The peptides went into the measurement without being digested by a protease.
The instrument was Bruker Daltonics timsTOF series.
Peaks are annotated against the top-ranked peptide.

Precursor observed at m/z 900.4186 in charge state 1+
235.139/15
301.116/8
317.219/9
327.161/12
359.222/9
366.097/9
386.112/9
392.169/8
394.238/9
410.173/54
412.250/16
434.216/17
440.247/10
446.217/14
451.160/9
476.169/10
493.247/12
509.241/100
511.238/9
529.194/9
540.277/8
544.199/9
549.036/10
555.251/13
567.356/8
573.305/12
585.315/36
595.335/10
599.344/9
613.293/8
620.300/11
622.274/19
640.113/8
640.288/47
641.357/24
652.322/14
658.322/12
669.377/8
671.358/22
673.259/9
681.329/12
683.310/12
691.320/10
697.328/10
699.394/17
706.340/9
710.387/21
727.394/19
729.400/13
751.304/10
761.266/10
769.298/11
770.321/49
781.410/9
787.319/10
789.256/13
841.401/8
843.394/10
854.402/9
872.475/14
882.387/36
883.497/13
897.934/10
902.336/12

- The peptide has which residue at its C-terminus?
  Leucine or isoleucine, written L/I.

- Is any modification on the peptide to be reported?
  No modifications to list.

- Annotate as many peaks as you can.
  706.340  y7
843.394  y8 +H
410.173  b5
509.241  b6 +V
640.288  b7 +M
392.169  b5-H2O
622.274  b7-H2O
751.304  b8-H2O

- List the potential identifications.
  - GHSGAVMEL [very strong]

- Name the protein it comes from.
  U5 small nuclear ribonucleoprotein 40 kDa protein (SNRNP40, Q96DI7), residues 107 to 115.